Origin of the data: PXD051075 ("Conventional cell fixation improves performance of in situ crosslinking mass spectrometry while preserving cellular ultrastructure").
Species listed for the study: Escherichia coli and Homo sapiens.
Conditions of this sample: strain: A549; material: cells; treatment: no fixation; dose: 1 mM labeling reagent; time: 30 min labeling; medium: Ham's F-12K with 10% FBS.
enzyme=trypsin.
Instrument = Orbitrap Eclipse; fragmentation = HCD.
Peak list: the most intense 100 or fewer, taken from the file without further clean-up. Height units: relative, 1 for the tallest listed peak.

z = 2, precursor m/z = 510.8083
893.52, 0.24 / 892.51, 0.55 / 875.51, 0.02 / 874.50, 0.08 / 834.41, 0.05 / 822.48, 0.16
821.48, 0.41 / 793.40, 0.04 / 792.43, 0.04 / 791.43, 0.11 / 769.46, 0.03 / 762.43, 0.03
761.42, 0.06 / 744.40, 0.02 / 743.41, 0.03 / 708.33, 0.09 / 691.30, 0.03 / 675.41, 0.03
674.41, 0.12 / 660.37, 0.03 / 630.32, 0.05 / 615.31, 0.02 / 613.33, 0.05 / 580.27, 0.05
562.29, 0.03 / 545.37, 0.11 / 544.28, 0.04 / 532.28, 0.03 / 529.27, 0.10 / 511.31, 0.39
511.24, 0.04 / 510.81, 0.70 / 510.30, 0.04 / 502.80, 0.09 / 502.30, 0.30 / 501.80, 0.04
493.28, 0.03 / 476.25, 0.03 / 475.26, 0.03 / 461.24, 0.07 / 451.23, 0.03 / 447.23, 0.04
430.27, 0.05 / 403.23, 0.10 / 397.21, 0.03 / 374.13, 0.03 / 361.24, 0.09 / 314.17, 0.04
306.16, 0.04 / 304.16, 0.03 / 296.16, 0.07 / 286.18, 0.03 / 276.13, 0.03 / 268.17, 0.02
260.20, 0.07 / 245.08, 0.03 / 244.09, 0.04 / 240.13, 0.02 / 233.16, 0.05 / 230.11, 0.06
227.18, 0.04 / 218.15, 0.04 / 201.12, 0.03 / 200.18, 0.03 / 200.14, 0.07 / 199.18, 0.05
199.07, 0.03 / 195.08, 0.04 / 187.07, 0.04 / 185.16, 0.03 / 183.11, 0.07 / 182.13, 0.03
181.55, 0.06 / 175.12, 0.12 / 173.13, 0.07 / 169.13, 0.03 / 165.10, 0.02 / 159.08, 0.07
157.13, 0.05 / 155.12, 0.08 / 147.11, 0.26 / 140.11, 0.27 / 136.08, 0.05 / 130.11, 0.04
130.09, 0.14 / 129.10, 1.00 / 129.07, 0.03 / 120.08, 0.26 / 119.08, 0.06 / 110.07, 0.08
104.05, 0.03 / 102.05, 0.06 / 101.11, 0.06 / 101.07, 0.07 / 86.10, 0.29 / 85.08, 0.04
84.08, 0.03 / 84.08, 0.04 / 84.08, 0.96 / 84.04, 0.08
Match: KAFEK[Propionyl]TLK
P(correct): 90%
PTMs: propionylation on K5
Formula: C48H81N11O13
Mass error: +0.5 ppm
Matched intensity: 70%
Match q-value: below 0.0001
Neutral mass: 1019.602 Da
Fragment matches:
- 84.04: imm(E-H2O)
- 84.08: imm(K-NH3)
- 85.08: imm(K-NH3) M+1
- 86.10: imm(L/I)
- 101.11: a1
- 102.05: imm(E)
- 120.08: imm(F)
- 129.10: y1-H2O
- 130.09: y1-NH3
- 130.11: y1-H2O M+1
- 147.11: y1
- 182.13: b2-H2O
- 183.11: b2-NH3
- 200.14: b2
- 230.11: b4-NH3^2
- 260.20: y2
- 361.24: y3
- 461.24: internal FEK[Propionyl]
- 476.25: b4
- 501.80: p-H2O^2
- 502.30: p-NH3^2
- 502.80: p-NH3^2 M+1
- 510.81: p^2
- 511.31: p^2 M+1
- 532.28: internal AFEK[Propionyl]
- 545.37: y4
- 562.29: internal FEK[Propionyl]T
- 660.37: b5
- 674.41: y5
- 675.41: y5 M+1
- 743.41: b6-H2O
- 761.42: b6
- 762.43: b6 M+1
- 821.48: y6
- 822.48: y6 M+1
- 874.50: b7
- 875.51: b7 M+1
- 892.51: y7
- 893.52: y7 M+1